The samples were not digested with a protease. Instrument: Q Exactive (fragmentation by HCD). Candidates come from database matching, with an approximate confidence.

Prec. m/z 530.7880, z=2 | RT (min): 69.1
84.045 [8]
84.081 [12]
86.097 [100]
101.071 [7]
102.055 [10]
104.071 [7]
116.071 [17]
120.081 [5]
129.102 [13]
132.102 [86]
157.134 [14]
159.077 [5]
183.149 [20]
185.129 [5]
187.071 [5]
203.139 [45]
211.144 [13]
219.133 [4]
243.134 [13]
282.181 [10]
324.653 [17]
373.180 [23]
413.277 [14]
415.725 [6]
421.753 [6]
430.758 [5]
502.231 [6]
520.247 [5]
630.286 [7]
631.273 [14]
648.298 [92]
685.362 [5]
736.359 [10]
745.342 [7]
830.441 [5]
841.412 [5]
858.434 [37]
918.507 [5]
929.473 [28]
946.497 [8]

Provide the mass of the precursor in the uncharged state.
Neutral mass = 2 × (m/z − 1.00728) = 1059.561 Da.

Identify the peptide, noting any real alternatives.
KDFEQPLAI, near certain

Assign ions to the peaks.
84.045 [imm(E-H2O)], 84.081 [imm(K-NH3)], 86.097 [imm(L/I)], 101.071 [imm(Q)], 102.055 [imm(E)], 120.081 [imm(F)], 132.102 [y1], 183.149 [int. PL-CO], 185.129 [y2-H2O], 203.139 [y2], 211.144 [int. PL], 282.181 [int. PLA], 324.653 [b5²⁺], 373.180 [b6²⁺], 413.277 [y4], 502.231 [b4-H2O], 630.286 [b5-H2O], 631.273 [b5-NH3], 648.298 [b5], 830.441 [a7], 841.412 [b7-NH3], 858.434 [b7], 929.473 [b8]

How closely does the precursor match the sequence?
The mass error is +1.3 ppm, as the calculated m/z is 530.7873.